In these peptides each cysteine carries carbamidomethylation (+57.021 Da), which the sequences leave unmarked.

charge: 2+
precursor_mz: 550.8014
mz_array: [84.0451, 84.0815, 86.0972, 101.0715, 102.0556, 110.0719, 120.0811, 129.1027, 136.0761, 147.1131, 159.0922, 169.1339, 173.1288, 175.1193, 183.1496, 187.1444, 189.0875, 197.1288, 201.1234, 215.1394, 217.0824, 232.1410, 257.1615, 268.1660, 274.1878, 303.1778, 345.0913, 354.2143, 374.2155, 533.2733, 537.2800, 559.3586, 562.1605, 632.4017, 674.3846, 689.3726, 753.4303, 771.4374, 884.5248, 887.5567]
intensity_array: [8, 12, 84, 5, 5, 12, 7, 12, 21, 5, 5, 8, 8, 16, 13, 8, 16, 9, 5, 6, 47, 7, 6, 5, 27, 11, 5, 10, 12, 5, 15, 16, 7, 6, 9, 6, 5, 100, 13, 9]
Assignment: SELPDTLGLR - 0.99
PTMs: none
Molecular formula: C47H81N13O17
Theoretical neutral mass: 1099.5873 Da
Intensity explained: 59%
Bond coverage: 5 of 9
Species: Enterobacter cloacae
Observed mass: 1099.588 Da
Peak assignments: y7 (771.4374); imm(L/I) (86.0972); b2 (217.0824); y5 (559.3586); a2 (189.0875); y1 (175.1193); y8 (884.5248); y6 (674.3846); internal TL-H2O (197.1288); internal TL-CO (187.1444); imm(E-H2O) (84.0451); internal TL (215.1394); imm(E) (102.0556); y7-H2O (753.4303)

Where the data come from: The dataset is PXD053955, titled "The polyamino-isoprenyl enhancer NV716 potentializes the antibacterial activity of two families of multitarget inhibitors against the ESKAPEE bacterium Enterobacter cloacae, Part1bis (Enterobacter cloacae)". Species sampled: Enterobacter cloacae. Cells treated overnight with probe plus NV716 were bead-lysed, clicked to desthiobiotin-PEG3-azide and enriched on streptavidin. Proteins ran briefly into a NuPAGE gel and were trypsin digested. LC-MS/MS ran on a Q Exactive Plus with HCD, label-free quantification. Sample details: strain: ATCC 23355; material: cell lysate; extract: streptavidin enrichment of click-labelled proteins. Proteolysis was carried out with trypsin. Tandem mass spectra were obtained on Q Exactive Plus. Processing: isotope clusters collapsed and converted to charge 1; other peaks left as measured.